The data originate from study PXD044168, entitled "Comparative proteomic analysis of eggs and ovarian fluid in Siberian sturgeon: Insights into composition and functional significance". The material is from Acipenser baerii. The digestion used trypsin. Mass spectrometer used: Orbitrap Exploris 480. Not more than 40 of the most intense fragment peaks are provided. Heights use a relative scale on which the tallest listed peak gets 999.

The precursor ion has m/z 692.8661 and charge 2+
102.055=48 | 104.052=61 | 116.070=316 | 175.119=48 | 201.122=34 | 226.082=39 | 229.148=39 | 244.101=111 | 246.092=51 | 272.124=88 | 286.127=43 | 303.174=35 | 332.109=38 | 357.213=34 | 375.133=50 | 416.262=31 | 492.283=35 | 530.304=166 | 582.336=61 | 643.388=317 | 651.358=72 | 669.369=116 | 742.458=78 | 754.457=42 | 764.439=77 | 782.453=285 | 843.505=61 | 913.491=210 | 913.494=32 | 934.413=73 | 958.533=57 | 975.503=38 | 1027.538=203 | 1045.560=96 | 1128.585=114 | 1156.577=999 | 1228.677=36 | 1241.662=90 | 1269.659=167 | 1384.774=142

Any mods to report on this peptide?
None.

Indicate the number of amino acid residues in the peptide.
It contains 13 residues.

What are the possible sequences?
RSPGLASIMNEIP
How sure: 0.99

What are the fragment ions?
116.070 = y1+, 582.336 = b6+, 669.369 = b7+, 782.453 = b8+, 913.491 = b9+, 1027.538 = b10+, 1156.577 = b11+, 1269.659 = b12+, 651.358 = b7-H2O+, 764.439 = b8-H2O+, 754.457 = a8+, 1128.585 = a11+, 1241.662 = a12+, 201.122 = int SI, 246.092 = int MN, 375.133 = int MNE, 102.055 = E immonium, 104.052 = M immonium

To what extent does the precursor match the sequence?
Referenced to the computed m/z of 692.8663, the error is -0.3 ppm.

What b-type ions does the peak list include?
b6, b7, b8, b9, b10, b11 and b12.